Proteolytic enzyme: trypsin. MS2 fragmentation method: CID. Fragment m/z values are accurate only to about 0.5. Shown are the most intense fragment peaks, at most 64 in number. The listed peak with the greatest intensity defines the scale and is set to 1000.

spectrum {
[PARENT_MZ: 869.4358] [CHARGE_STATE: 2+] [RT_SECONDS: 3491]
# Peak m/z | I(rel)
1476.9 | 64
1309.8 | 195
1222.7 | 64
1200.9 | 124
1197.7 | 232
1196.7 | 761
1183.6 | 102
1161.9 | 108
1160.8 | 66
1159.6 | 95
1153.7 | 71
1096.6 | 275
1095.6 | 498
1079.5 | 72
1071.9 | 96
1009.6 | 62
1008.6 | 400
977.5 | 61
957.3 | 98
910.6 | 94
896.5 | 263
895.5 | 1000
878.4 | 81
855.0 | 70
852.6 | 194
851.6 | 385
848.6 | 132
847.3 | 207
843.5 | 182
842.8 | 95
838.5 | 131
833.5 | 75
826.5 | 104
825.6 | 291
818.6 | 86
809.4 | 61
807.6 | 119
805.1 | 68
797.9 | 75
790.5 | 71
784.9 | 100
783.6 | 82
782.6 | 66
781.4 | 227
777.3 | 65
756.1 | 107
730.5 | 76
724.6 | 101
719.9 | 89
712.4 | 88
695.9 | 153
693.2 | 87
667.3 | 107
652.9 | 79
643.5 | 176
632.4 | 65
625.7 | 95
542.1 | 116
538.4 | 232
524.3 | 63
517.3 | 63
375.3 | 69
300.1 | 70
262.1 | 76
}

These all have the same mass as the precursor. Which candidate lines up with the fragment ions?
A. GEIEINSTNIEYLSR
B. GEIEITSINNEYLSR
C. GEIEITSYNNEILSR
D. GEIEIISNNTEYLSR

Answer B: GEIEITSINNEYLSR. Count of matched b and y ions: 12 for A, 20 for B, 12 for C and 12 for D.

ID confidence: 99%
Matched peaks: y7 at 895.5, y10 at 1196.7, y9 at 1095.6, y8 at 1008.6, y9 isotope at 1096.6, y7 isotope at 896.5, y4 at 538.4, y10 isotope at 1197.7, y6 at 781.4, y11 at 1309.8, b8 at 843.5, b6 at 643.5, y5 at 667.3, b11-NH3 at 1183.6, y12++ at 719.9, b7-H2O at 712.4, y7-NH3 at 878.4, y2 at 262.1, b7 at 730.5, b3 at 300.1, y3 at 375.3, y6 isotope at 782.6, b13 at 1476.9, b5-H2O at 524.3, y8 isotope at 1009.6